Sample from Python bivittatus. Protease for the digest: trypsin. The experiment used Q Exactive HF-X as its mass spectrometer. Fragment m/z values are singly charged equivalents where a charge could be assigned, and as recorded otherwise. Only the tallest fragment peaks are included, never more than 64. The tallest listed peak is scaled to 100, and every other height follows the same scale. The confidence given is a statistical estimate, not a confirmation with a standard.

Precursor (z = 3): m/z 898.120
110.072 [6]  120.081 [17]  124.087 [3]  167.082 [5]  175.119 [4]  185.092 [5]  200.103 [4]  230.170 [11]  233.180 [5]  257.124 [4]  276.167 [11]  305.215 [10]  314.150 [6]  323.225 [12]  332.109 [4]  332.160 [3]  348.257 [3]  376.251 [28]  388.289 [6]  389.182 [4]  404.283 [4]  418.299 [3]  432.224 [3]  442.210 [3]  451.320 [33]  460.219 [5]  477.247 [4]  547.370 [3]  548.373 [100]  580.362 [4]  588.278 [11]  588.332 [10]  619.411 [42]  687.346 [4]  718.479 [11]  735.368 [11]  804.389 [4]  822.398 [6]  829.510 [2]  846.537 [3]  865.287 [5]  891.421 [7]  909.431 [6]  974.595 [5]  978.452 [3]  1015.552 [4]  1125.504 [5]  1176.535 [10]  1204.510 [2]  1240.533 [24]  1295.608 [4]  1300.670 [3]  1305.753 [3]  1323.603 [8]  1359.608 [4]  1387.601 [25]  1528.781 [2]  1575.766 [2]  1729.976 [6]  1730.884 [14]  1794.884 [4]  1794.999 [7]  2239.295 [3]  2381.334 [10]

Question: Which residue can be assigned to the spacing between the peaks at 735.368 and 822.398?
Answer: The separation is 87.030, consistent with serine (S) at residue mass 87.032.

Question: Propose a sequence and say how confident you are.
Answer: [TMTpro]-APDM[Oxidation]SSSEDFPSFGAQVAPK[TMTpro] - 0.99

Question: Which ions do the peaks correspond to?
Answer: 120.081: F immonium, 167.082: int. PS-H2O, 185.092: int. PS, 200.103: int. AQ, 257.124: int. GAQ, 305.215: whole tag, 314.150: int. FPS-H2O, 332.109: int. SED, 332.160: int. FPS, 348.257: a1, 376.251: b1, 389.182: int. PSFG, 451.320: y1, 460.219: int. PSFGA, 548.373: y2, 588.278: int. PSFGAQ, 588.332: b3, 619.411: y3, 718.479: y4, 735.368: b4, 804.389: b5-H2O, 822.398: b5, 829.510: y5-NH3, 846.537: y5, 891.421: b6-H2O, 909.431: b6, 974.595: y7, 978.452: b7-H2O, 1125.504: b8, 1176.535: b9-CH4SO, 1240.533: b9, 1305.753: y10, 1323.603: b10-CH4SO, 1359.608: a10, 1387.601: b10

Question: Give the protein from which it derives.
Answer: Vigilin-like (LOC103064007, A0A9F2WI94), residues 124 to 143.

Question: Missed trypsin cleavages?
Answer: It has none.

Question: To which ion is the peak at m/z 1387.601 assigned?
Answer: Peak at m/z 1387.601, assigned b10: the first 10 residues (APDMSSSEDF), charge 1+.